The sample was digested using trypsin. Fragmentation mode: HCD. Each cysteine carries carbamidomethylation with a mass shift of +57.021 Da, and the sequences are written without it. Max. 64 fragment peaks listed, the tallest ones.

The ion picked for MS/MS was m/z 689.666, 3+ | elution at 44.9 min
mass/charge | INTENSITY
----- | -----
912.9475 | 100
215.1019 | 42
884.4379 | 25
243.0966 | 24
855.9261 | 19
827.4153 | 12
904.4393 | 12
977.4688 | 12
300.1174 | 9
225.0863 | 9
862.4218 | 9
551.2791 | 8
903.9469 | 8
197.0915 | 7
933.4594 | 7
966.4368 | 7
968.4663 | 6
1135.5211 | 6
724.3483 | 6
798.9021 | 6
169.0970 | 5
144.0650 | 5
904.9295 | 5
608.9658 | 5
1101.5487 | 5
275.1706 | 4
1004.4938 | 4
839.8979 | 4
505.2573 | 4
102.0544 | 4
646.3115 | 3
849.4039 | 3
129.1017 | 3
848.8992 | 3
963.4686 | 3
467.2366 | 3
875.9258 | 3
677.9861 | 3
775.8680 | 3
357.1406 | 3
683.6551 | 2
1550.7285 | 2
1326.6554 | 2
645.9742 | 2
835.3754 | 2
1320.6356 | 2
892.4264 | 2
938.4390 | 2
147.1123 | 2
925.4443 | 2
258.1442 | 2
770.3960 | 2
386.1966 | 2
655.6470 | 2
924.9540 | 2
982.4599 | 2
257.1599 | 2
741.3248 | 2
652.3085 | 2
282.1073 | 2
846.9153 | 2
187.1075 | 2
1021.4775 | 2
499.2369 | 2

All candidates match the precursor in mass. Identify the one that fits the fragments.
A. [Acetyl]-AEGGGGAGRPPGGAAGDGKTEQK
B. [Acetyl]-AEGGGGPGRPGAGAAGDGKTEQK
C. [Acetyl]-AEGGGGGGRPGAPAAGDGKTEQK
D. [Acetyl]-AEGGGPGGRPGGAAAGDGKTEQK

Answer: C
How many b and y ions match? 16 for A, 16 for B, 22 for C and 15 for D.

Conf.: confident
Peak assignments: y1 +K at 147.1123; y2 +Q at 275.1706; y4 +TE at 505.2573; y8 at 862.4218; y9 +A at 933.4594; y9++ at 467.2366; y10 +A at 1004.4938; y11 +P at 1101.5487; y11++ at 551.2791; y14 +PGA at 1326.6554; y16++ +GR at 770.3960; y17++ +G at 798.9021; y18++ +G at 827.4153; y19++ +G at 855.9261; y20++ +G at 884.4379; y21++ +G at 912.9475; y21+++ at 608.9658; y22++ +E at 977.4688; b2 +[Acetyl]-AE at 243.0966; b3 +G at 300.1174; b4 +G at 357.1406; b9 at 741.3248; b12 +PGA at 966.4368; y1-H2O at 129.1017; y2-H2O at 257.1599; y2-NH3 at 258.1442; y19-H2O++ at 846.9153; y20-NH3++ at 875.9258; y21-H2O++ at 903.9469; y21-NH3++ at 904.4393; y22-H2O++ at 968.4663; b2-H2O at 225.0863; b3-H2O at 282.1073; a2 at 215.1019; a12 at 938.4390; precursor-H2O+++ at 683.6551; internal-AP at 169.0970; immonium E at 102.0544